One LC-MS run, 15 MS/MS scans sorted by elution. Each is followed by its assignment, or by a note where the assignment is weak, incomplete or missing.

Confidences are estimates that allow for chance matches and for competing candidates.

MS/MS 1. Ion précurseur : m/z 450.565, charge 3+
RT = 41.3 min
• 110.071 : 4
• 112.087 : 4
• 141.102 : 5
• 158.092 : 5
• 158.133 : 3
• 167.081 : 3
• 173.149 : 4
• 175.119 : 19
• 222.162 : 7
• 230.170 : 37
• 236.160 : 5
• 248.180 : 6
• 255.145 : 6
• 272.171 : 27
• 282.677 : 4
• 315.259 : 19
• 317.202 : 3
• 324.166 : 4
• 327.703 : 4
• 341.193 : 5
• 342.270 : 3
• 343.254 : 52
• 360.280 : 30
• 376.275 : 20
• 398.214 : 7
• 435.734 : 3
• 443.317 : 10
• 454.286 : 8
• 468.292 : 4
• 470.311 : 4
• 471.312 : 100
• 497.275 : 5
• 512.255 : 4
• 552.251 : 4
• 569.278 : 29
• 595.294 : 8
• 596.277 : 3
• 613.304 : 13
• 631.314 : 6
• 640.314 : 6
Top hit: [TMT6plex]-IQPAGNTS[Phospho]PR
Reliability: very likely, 95%
Modifications: a TMT 6/10/11-plex tag on the N-terminus and phosphorylation on S8; Elemental formula: C51[13C]4H94N16[15N]O20P; Theoretical neutral mass: 1348.6703 Da; Cleavages seen: 4 of 9; Precursor neutral mass: 1348.673 Da; Residues whose order the peaks leave open: P3-S8
Annotation: b2+ at 471.312 | b1+ at 343.254 | cleaved tag at 230.170 | y2+ at 272.171 | y1+ at 175.119 | a1+ at 315.259 | y6-H3PO4+ at 613.304 | a2+ at 443.317 | b2-NH3+ at 454.286 | y2-NH3+ at 255.145 | y1-NH3+ at 158.092 | y3-H3PO4+ at 341.193 | Imm-R-NH3 at 112.087

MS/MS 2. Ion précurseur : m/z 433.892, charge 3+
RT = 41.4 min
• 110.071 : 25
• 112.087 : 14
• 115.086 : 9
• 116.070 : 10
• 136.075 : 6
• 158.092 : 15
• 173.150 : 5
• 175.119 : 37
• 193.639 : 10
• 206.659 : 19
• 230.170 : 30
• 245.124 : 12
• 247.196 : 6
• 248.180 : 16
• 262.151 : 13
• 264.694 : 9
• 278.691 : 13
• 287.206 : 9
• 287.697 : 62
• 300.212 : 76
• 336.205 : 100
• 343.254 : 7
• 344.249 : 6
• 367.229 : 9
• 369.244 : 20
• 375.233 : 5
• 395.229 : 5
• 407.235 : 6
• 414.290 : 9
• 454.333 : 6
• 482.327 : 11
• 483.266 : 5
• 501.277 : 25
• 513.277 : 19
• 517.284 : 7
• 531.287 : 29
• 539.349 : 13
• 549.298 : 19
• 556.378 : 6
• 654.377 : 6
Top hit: [TMT6plex]-RLGDSS[Phospho]LSR
Reliability: toss-up, 60%
Alternatives: [TMT6plex]-RLGDS[Phospho]SLSR [long shot, 35%]
Same sequence; the site is what is uncertain.
Precursor neutral mass: 1298.654 Da
Annotation (top candidate): b4++ at 336.205 | y1+ at 175.119 | cleaved tag at 230.170 | y5-H3PO4+ at 531.287 | y1-NH3+ at 158.092 | Imm-R-NH3 at 112.087 | y2+ at 262.151 | b3-NH3+ at 539.349 | b3++ at 278.691 | y2-NH3+ at 245.124 | b2-NH3+ at 482.327 | b1++ at 193.639 | b3+ at 556.378 | b4-NH3+ at 654.377 | y3+ at 375.233

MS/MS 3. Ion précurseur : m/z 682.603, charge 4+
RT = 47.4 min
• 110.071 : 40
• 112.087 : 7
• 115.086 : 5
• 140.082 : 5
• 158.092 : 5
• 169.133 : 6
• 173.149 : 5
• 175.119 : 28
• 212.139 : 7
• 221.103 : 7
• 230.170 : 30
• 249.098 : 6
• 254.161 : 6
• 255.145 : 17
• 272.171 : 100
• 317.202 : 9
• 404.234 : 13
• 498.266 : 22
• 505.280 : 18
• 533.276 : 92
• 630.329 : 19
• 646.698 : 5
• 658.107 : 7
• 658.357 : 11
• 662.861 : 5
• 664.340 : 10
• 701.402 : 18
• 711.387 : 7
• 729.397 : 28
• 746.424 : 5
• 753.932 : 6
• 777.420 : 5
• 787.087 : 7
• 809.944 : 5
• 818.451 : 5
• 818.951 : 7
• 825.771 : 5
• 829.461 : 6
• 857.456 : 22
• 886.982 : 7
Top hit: [TMT6plex]-SSEPVQHEESIRK[TMT6plex]PS[Phospho]PEPR
Reliability: very likely, 95%
Modifications: a TMT 6/10/11-plex tag on the N-terminus, a TMT 6/10/11-plex tag on K13 and phosphorylation on S15; Elemental formula: C108[13C]8H190N31[15N]2O40P; Theoretical neutral mass: 2726.3795 Da; Cleavages seen: 9 of 18; Precursor neutral mass: 2726.383 Da; Residues whose order the peaks leave open: H7-S15, P16-E17
Annotation: y2+ at 272.171 | b3+ at 533.276 | Imm-H at 110.071 | cleaved tag at 230.170 | y1+ at 175.119 | b5+ at 729.397 | b6+ at 857.456 | y4+ at 498.266 | b4+ at 630.329 | a3+ at 505.280 | a5+ at 701.402 | y2-NH3+ at 255.145 | b2+ at 404.234 | parent-H3PO4++++ 13C at 658.357 | y6-H3PO4+ at 664.340 | b1+ at 317.202 | y12-H3PO4++ 13C at 818.951 | Imm-R-NH3 at 112.087 | parent-H3PO4++++ at 658.107 | y13-H3PO4++ at 886.982 | b5-H2O+ at 711.387 | a6+ at 829.461 | y2-H2O+ at 254.161 | y11-H3PO4++ at 753.932 | y12-H3PO4++ at 818.451 | y1-NH3+ at 158.092

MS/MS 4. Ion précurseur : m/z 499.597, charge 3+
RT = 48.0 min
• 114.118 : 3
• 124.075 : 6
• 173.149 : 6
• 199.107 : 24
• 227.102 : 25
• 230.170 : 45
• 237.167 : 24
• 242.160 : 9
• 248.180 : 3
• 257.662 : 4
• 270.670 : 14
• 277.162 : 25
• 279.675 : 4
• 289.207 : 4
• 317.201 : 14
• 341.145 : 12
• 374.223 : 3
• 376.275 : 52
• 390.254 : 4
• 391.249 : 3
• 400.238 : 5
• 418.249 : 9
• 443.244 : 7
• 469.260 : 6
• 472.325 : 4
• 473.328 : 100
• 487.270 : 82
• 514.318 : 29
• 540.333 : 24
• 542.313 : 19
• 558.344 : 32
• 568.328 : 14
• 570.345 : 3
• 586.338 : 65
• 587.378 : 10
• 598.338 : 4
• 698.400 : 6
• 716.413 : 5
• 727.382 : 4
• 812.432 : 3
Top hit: [TMT6plex]-STS[Phospho]VPENPK[TMT6plex]
Reliability: near certain, 98%
Modifications: a TMT 6/10/11-plex tag on the N-terminus, phosphorylation on S3 and a TMT 6/10/11-plex tag on K9; Elemental formula: C56[13C]8H108N13[15N]2O23P; Theoretical neutral mass: 1495.7689 Da; Cleavages seen: 5 of 8; Precursor neutral mass: 1495.769 Da; Residues whose order the peaks leave open: S3-P5, E6-N7
Annotation: y2+ at 473.328 | b3-H3PO4+ at 487.270 | b4-H3PO4+ at 586.338 | y1+ at 376.275 | cleaved tag at 230.170 | PE internal at 227.102 | y2++ at 237.167 | PE-CO internal at 199.107 | b1+ at 317.201 | PEN internal at 341.145 | b2+ at 418.249 | y4-H2O+ at 698.400 | y4+ at 716.413 | b2-H2O+ at 400.238 | a2+ at 390.254 | a1+ at 289.207 | y3-NH3+ at 570.345 | b6-H3PO4+ at 812.432

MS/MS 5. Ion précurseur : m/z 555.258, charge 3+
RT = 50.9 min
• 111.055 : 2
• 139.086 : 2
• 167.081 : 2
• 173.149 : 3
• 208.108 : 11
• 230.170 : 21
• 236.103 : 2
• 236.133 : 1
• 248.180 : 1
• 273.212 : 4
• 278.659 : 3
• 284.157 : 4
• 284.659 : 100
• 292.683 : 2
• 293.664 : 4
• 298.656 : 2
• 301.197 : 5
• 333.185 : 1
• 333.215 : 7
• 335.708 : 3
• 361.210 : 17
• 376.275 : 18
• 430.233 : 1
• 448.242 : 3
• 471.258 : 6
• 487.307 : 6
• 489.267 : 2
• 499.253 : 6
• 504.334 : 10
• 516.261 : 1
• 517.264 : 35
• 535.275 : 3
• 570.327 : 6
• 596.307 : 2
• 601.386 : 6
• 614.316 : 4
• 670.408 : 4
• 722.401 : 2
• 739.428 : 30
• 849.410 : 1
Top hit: [TMT6plex]-MSSPPS[Phospho]S[Phospho]PQK[TMT6plex]
Reliability: likely, 80%
Alternatives: [TMT6plex]-MSS[Phospho]PPSS[Phospho]PQK[TMT6plex] [long shot, 20%]
Same sequence; the site is what is uncertain.
Precursor neutral mass: 1662.752 Da
Annotation (top candidate): b3-H2O+ at 517.264 | cleaved tag at 230.170 | y1+ at 376.275 | b1+ at 361.210 | y2+ at 504.334 | a1+ at 333.215 | y3+ at 601.386 | y2-NH3+ at 487.307 | y3++ at 301.197 | y4-H3PO4+ at 670.408 | b4-H2O+ at 614.316 | b3+ at 535.275 | y4-H3PO4++ at 335.708 | b2+ at 448.242 | y3-NH3++ at 292.683 | y7-H3PO4++ at 516.261 | b2-H2O+ at 430.233

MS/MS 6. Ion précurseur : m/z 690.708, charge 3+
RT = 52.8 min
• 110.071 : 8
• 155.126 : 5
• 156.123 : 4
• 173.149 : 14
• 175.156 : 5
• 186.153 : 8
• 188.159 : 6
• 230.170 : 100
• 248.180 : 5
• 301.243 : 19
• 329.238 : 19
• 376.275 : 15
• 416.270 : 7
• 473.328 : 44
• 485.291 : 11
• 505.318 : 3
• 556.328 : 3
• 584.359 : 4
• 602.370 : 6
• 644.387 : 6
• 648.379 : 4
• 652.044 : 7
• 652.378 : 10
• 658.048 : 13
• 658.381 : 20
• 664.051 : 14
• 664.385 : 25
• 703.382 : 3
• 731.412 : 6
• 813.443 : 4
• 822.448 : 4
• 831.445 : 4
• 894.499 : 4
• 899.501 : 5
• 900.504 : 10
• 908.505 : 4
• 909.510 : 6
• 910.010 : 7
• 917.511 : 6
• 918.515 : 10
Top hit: [TMT6plex]-VSS[Phospho]AEGAAK[TMT6plex]EEPK[TMT6plex]
Reliability: near certain, 98%
Modifications: a TMT 6/10/11-plex tag on the N-terminus, phosphorylation on S3, a TMT 6/10/11-plex tag on K9 and a TMT 6/10/11-plex tag on K13; Elemental formula: C78[13C]12H152N18[15N]3O31P; Theoretical neutral mass: 2069.1014 Da; Cleavages seen: 7 of 12; Precursor neutral mass: 2069.102 Da; Residues whose order the peaks leave open: S3-E5, G6-K9
Annotation: cleaved tag at 230.170 | y2+ at 473.328 | parent-H3PO4+++ 13C at 658.381 | b1+ at 329.238 | a1+ at 301.243 | y1+ at 376.275 | parent-H3PO4+++ at 658.048 | b3-H3PO4+ at 485.291 | b2+ at 416.270 | y3+ at 602.370 | y4+ at 731.412 | y8++ at 644.387 | y3-H2O+ at 584.359 | y12-H3PO4++ at 822.448 | b4-H3PO4+ at 556.328

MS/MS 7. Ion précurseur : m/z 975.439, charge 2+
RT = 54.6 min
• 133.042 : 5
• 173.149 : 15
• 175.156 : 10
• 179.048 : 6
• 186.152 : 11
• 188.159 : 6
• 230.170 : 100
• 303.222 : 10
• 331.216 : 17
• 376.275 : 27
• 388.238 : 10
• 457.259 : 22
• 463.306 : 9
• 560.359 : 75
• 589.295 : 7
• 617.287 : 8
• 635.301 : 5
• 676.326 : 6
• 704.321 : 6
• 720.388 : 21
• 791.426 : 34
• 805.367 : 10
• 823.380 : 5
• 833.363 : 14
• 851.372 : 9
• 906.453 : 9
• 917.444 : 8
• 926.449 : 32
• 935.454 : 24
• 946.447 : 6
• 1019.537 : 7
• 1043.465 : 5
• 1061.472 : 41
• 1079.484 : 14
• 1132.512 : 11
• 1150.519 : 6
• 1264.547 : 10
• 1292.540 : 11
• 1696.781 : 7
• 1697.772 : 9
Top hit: [TMT6plex]-TGSC[Carbamidomethyl]S[Phospho]ELDAC[Carbamidomethyl]PSK[TMT6plex]
Reliability: likely, 75%
Alternatives: [TMT6plex]-TGS[Phospho]C[Carbamidomethyl]SELDAC[Carbamidomethyl]PSK[TMT6plex] [long shot, 25%]
Same sequence; the site is what is uncertain.
Precursor neutral mass: 1948.863 Da
Annotation (top candidate): cleaved tag at 230.170 | y3+ at 560.359 | b8-H3PO4+ at 1061.472 | y5+ at 791.426 | parent-H3PO4++ at 926.449 | y1+ at 376.275 | b3-H2O+ at 457.259 | y4+ at 720.388 | b1+ at 331.216 | b6-H3PO4+ at 833.363 | b10-H3PO4+ at 1292.540 | b9-H3PO4+ at 1132.512 | a1+ at 303.222 | b2+ at 388.238 | y6+ at 906.453 | y2+ at 463.306 | b4-H2O+ at 617.287 | y7+ at 1019.537 | b5-H3PO4+ at 704.321 | b7-H3PO4+ at 946.447 | Imm-C(cam) at 133.042 | b4+ at 635.301

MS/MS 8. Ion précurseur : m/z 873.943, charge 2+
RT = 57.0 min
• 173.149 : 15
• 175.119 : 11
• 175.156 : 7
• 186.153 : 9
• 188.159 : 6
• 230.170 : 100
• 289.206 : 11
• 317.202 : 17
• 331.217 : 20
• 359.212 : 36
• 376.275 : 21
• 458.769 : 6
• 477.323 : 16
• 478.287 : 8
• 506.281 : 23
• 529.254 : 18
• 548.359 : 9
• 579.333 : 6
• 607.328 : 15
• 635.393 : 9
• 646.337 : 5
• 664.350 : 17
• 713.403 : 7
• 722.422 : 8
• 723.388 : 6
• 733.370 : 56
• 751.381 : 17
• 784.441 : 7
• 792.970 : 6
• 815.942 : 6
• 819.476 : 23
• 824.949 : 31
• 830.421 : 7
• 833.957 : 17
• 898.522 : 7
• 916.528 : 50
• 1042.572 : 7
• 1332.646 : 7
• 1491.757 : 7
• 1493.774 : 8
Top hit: [TMT6plex]-EFTGS[Phospho]PPSSATK[TMT6plex]
Reliability: near certain, 99%
Modifications: a TMT 6/10/11-plex tag on the N-terminus, phosphorylation on S5 and a TMT 6/10/11-plex tag on K12; Elemental formula: C68[13C]8H122N15[15N]2O27P; Theoretical neutral mass: 1745.8643 Da; Cleavages seen: 11 of 11; Precursor neutral mass: 1745.871 Da; Residues whose order the peaks leave open: none
Annotation: cleaved tag at 230.170 | b5-H3PO4+ at 733.370 | y7+ at 916.528 | b1+ at 359.212 | parent-H3PO4++ at 824.949 | b2+ at 506.281 | y6+ at 819.476 | y1+ at 376.275 | a1+ at 331.217 | b4+ at 664.350 | y2+ at 477.323 | b3+ at 607.328 | y3+ at 548.359 | y4+ at 635.393 | a2+ at 478.287 | y5+ at 722.422 | y9-H3PO4+ at 1042.572 | y7-H2O+ at 898.522 | b6-H3PO4+ at 830.421 | a3+ at 579.333 | y7++ at 458.769 | b4-H2O+ at 646.337

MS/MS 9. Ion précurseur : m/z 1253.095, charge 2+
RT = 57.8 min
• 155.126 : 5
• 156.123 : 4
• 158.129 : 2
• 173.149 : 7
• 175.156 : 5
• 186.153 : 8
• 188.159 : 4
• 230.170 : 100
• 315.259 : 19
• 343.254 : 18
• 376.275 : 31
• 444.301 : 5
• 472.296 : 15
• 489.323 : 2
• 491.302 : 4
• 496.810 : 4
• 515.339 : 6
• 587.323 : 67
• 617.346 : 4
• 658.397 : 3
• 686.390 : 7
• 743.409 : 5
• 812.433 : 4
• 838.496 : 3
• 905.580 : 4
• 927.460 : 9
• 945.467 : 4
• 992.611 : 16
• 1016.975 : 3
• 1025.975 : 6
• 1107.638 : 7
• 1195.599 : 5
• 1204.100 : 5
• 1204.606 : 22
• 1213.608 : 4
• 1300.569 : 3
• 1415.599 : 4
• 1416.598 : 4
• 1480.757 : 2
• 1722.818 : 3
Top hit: [TMT6plex]-IEDVGS[Phospho]DEEDDSGK[TMT6plex]DK[TMT6plex]
Reliability: near certain, 99%
Modifications: a TMT 6/10/11-plex tag on the N-terminus, phosphorylation on S6, a TMT 6/10/11-plex tag on K14 and a TMT 6/10/11-plex tag on K16; Elemental formula: C92[13C]12H169N21[15N]3O44P; Theoretical neutral mass: 2504.1776 Da; Cleavages seen: 11 of 15; Precursor neutral mass: 2504.175 Da; Residues whose order the peaks leave open: S6-D7, E8-D10, G13-K14
Annotation: cleaved tag at 230.170 | b3+ at 587.323 | y1+ at 376.275 | a1+ at 315.259 | b1+ at 343.254 | y5+ at 992.611 | b2+ at 472.296 | b7-H3PO4+ at 927.460 | b4+ at 686.390 | y6+ at 1107.638 | a2+ at 444.301 | b5+ at 743.409 | parent-H3PO4++ at 1204.100 | y4+ at 905.580 | y2+ at 491.302 | b6-H3PO4+ at 812.433 | DSGK[TMT6plex] internal at 617.346 | b11-H3PO4+ 13C at 1416.598 | b11-H3PO4+ at 1415.599 | b10-H3PO4+ at 1300.569 | a4+ at 658.397 | y9+ at 1480.757

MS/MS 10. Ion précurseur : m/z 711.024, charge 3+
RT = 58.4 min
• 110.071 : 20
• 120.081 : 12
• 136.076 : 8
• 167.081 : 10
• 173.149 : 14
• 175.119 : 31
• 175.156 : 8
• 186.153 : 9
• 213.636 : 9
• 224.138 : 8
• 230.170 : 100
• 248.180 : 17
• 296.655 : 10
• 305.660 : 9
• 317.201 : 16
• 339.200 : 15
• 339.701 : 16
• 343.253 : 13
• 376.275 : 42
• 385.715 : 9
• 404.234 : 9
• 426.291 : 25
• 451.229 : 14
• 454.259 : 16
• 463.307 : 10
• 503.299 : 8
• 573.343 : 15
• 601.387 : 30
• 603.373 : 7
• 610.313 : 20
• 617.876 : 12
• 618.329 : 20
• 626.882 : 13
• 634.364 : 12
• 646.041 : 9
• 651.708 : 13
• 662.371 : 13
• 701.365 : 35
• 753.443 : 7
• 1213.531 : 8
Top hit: [TMT6plex]-SSVDT[Phospho]PPRLST[Phospho]PQK[TMT6plex]
Reliability: likely, 80%
Alternatives: [TMT6plex]-SSVDT[Phospho]PPRLS[Phospho]TPQK[TMT6plex] [long shot, 15%]
Same sequence; the site is what is uncertain.
Precursor neutral mass: 2130.050 Da
Annotation (top candidate): cleaved tag at 230.170 | y1+ at 376.275 | b5-H3PO4+ at 701.365 | y3+ at 601.387 | b4+ at 618.329 | b1+ at 317.201 | y9-H3PO4++ at 617.876 | b2+ at 404.234 | b3+ at 503.299

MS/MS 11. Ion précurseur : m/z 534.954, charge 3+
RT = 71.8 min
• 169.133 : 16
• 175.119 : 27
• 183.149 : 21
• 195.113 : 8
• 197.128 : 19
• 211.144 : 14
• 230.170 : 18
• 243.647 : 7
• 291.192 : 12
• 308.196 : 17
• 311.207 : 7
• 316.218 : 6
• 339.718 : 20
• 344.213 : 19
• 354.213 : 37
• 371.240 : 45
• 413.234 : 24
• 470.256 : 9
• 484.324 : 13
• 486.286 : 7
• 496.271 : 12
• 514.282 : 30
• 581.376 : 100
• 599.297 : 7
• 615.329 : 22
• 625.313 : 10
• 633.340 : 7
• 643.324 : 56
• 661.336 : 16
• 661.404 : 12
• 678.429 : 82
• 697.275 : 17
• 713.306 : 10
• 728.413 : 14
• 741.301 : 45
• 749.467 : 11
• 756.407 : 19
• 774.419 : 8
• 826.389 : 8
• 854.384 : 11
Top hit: [TMT6plex]-NS[Phospho]TELAPPLPVR
Reliability: very likely, 85%
Alternatives: [TMT6plex]-NST[Phospho]ELAPPLPVR [long shot, 15%]
Same sequence; the site is what is uncertain.
Modifications: a TMT 6/10/11-plex tag on the N-terminus and phosphorylation on S2; Elemental formula: C65[13C]4H117N17[15N]O23P; Theoretical neutral mass: 1601.8381 Da; Cleavages seen: 8 of 11; Precursor neutral mass: 1601.840 Da; Residues whose order the peaks leave open: S2-E4, P10-V11
Annotation (top candidate): y5+ at 581.376 | y6+ at 678.429 | b4-H3PO4+ at 643.324 | y3+ at 371.240 | b4+ at 741.301 | y3-NH3+ at 354.213 | b3-H3PO4+ at 514.282 | y1+ at 175.119 | b2-H3PO4+ at 413.234 | PL-CO internal at 183.149 | y6++ at 339.718 | PV internal at 197.128 | b5-H3PO4+ at 756.407 | b1+ at 344.213 | cleaved tag at 230.170 | PPL internal at 308.196 | PV-CO internal at 169.133 | PL internal at 211.144 | y4+ at 484.324 | y5++ at 291.192 | y6-NH3+ at 661.404 | y7+ at 749.467 | b5+ at 854.384 | a4+ at 713.306 | a5+ at 826.389 | PP internal at 195.113 | a1+ at 316.218

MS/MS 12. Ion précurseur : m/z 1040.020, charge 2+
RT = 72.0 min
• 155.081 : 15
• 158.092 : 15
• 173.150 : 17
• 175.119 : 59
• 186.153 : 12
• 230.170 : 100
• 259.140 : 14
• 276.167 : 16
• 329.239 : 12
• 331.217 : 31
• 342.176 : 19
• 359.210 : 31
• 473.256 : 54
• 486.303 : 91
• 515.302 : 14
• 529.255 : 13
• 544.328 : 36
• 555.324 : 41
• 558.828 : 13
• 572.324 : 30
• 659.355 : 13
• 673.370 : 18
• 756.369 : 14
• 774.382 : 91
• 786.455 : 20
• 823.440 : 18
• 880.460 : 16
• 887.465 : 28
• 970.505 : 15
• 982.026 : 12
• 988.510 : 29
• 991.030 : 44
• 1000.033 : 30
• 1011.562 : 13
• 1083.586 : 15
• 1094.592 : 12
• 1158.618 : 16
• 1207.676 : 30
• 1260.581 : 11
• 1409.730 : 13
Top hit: [TMT6plex]-ENVSDLTLGPGNS[Phospho]PITR
Reliability: near certain, 99%
Modifications: a TMT 6/10/11-plex tag on the N-terminus and phosphorylation on S13; Elemental formula: C82[13C]4H145N23[15N]O33P; Theoretical neutral mass: 2078.0248 Da; Cleavages seen: 11 of 16; Precursor neutral mass: 2078.025 Da; Residues whose order the peaks leave open: L8-G9, P10-S13, P14-I15
Annotation: cleaved tag at 230.170 | y4+ at 486.303 | b5+ at 774.382 | y1+ at 175.119 | b2+ at 473.256 | parent-H3PO4++ at 991.030 | y5-H3PO4+ at 555.324 | a3+ at 544.328 | b1+ at 359.210 | a1+ at 331.217 | b3+ at 572.324 | y12-H3PO4+ at 1207.676 | b7+ at 988.510 | b6+ at 887.465 | y8-H3PO4+ at 823.440 | b9+ at 1158.618 | y9-H3PO4+ at 880.460 | y2+ at 276.167 | GP internal at 155.081 | b8-H2O+ at 1083.586 | y1-NH3+ at 158.092 | b7-H2O+ at 970.505 | y2-NH3+ at 259.140 | b5-H2O+ at 756.369 | b4+ at 659.355 | y11-H3PO4+ at 1094.592

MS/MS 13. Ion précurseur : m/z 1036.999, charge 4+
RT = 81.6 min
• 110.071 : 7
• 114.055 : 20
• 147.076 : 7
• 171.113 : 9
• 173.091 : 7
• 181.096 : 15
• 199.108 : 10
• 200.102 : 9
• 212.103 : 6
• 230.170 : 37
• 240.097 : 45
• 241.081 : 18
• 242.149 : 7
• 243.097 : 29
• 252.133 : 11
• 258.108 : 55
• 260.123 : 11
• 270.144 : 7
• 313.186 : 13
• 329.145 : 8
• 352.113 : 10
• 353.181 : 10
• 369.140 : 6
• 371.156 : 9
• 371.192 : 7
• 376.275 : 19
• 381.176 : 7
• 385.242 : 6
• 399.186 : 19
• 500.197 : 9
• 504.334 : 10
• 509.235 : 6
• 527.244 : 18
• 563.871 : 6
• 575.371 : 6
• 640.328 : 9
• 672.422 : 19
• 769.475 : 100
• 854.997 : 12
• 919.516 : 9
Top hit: [Acetyl]-AEQEPTAEQLAQIAAENEEDEHS[Phospho]VNYK[TMT6plex]PPAQK[TMT6plex]
Reliability: likely, 80%
Alternatives: [Acetyl]-AEQEPT[Phospho]AEQLAQIAAENEEDEHSVNYK[TMT6plex]PPAQK[TMT6plex] [long shot, 5%]
Same sequence; the site is what is uncertain.
Precursor neutral mass: 4143.967 Da
Annotation (top candidate): y5+ at 769.475 | EQ internal at 258.108 | EQ-H2O internal at 240.097 | cleaved tag at 230.170 | b2+ at 243.097 | b1+ at 114.055 | y4+ at 672.422 | EPTA internal at 399.186 | y1+ at 376.275 | PTAEQ internal at 527.244 | PT-H2O internal at 181.096 | QLA internal at 313.186 | y11-H3PO4++ at 854.997 | PTA-H2O internal at 252.133 | PT internal at 199.108 | EQL-H2O internal at 353.181 | y2+ at 504.334 | PT-CO internal at 171.113 | b4+ at 500.197 | AQ internal at 200.102 | PTAEQL internal at 640.328 | b3+ at 371.156 | y12-H3PO4++ at 919.516 | AEQ internal at 329.145 | PTA internal at 270.144 | EQL internal at 371.192 | TA internal at 173.091 | QL internal at 242.149 | Imm-H at 110.071 | y3+ at 575.371 | y5++ at 385.242 | y6++ at 563.871

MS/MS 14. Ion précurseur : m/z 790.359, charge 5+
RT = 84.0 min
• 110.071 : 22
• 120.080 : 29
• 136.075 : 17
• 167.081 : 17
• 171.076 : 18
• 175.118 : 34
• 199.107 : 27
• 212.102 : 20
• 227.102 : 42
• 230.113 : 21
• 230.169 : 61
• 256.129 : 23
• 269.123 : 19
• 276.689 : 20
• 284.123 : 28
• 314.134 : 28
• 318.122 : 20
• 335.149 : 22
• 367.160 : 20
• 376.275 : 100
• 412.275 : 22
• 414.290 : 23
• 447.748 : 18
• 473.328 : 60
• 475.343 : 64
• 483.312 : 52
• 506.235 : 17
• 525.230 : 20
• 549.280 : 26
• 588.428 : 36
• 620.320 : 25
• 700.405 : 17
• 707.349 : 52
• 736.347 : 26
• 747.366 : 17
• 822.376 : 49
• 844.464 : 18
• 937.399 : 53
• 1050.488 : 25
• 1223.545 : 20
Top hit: [TMT6plex]-LAS[Phospho]PS[Phospho]GSTSSGLEVVAPEGTSAPGGGPGTLDDSATIC[Carbamidomethyl]R
Reliability: long shot, 30%
Alternatives: [TMT6plex]-LAS[Phospho]PSGSTSS[Phospho]GLEVVAPEGTSAPGGGPGTLDDSATIC[Carbamidomethyl]R [long shot, 15%]; [TMT6plex]-LAS[Phospho]PSGS[Phospho]TSSGLEVVAPEGTSAPGGGPGTLDDSATIC[Carbamidomethyl]R [long shot, 15%]; [TMT6plex]-LAS[Phospho]PSGSTS[Phospho]SGLEVVAPEGTSAPGGGPGTLDDSATIC[Carbamidomethyl]R [long shot, 10%]; anything else [long shot, 30%]
Same sequence; the site is what is uncertain.
Precursor neutral mass: 3946.759 Da
Annotation (top candidate): cleaved tag at 230.169 | y8+ at 937.399 | y6+ at 707.349 | b3-H3PO4+ at 483.312 | y7+ at 822.376 | y1+ at 175.118 | PEG internal at 284.123 | y4+ at 549.280 | y9+ at 1050.488 | y5+ at 620.320 | SAP internal at 256.129 | b2+ at 414.290 | y2+ at 335.149 | y2-NH3+ at 318.122 | PGG internal at 212.102 | b11-H3PO4+ at 1223.545 | PGGG internal at 269.123 | b5-H3PO4+ at 747.366

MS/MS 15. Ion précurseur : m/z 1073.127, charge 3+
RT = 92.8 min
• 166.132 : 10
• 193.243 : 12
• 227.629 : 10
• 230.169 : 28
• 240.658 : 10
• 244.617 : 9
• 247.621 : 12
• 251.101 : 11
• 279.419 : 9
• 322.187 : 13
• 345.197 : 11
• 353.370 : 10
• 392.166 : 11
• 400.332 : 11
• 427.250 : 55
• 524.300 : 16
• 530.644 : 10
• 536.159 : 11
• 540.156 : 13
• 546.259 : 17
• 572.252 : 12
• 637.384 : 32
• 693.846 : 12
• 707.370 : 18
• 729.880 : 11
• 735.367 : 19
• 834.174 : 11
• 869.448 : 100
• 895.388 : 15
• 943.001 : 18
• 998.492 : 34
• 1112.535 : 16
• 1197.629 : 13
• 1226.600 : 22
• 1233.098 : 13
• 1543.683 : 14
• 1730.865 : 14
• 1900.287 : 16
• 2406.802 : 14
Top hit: [TMT6plex]-AGS[Phospho]PLC[Carbamidomethyl]NSNLQDS[Phospho]EEDIEPSYSLFR
Reliability: likely, 80%
Alternatives: [TMT6plex]-AGS[Phospho]PLC[Carbamidomethyl]NS[Phospho]NLQDSEEDIEPSYSLFR [long shot, 10%]
Same sequence; the site is what is uncertain.
Precursor neutral mass: 3216.359 Da
Annotation (top candidate): y7+ at 869.448 | b3-H3PO4+ at 427.250 | y8+ at 998.492 | b5-H3PO4+ at 637.384 | cleaved tag at 230.169 | y10+ at 1226.600 | b5+ at 735.367 | a5+ at 707.370 | b4-H3PO4+ at 524.300 | b9-H3PO4+ at 1112.535 | b6+ at 895.388 | y2+ at 322.187 | PLC[Carbamidomethyl]NS internal at 572.252 | SY internal at 251.101

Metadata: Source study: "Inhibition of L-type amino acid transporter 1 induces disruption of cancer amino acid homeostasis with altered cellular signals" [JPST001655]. Origin (species): Homo sapiens. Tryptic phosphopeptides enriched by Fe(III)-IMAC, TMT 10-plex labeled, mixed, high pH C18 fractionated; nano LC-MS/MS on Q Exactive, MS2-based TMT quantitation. Sample conditions: material: biliary tract cancer cells; strain: KKU-100; time: 15 min; extract: Fe(III)-IMAC phosphopeptide enrichment. The proteins underwent trypsin digestion. Recorded on Q Exactive.